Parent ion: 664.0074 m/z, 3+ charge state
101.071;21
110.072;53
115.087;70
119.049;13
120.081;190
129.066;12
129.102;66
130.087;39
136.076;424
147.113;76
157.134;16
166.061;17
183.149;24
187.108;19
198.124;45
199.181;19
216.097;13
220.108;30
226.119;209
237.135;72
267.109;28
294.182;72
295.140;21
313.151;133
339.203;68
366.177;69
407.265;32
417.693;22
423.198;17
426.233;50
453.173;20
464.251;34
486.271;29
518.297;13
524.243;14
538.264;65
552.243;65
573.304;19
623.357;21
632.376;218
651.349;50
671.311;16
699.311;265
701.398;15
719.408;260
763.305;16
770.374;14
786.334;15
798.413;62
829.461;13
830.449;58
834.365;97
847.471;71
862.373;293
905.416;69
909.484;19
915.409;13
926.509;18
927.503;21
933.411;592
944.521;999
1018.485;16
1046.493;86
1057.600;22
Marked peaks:
944.521	y8
933.411	b8
136.076	immonium Y
862.373	b7
699.311	b6
719.408	y6
632.376	y5
226.119	internal PQ
120.081	immonium F
313.151	internal PQS
1046.493	b9
147.113	y1
294.182	y2
237.135	b2
847.471	y7
366.177	b3
905.416	a8
339.203	internal LPQ
129.102	y1-H2O
538.264	internal PQSPQ
552.243	b5
830.449	y7-NH3
110.072	immonium H
426.233	internal LPQS
651.349	internal PQSPQL
198.124	internal PQ-CO
130.087	y1-NH3
464.251	y8-NH3^2
407.265	y3
486.271	internal PQLF
267.109	internal HE
1057.600	y9
295.140	internal PQS-H2O
101.071	immonium Q
453.173	internal HEGE
926.509	y8-H2O
423.198	b4
671.311	b12-NH3^2
701.398	y6-H2O
524.243	a5
829.461	y7-H2O
216.097	internal QS
518.297	y4-NH3
Plausible peptides:
  VHEGEFYALPQSPQLFK	confident, 99%
Molecular formula: C94H136N22O26
Calculated monoisotopic mass: 1988.9996 Da
Neutral mass: 1989.000 Da

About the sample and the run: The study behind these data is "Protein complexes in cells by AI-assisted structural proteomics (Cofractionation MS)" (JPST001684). The material is from Bacillus subtilis subsp. subtilis str. 168. Recorded for this sample: strain: 168. Protease for the digest: trypsin. Mass spectrometer: Q Exactive.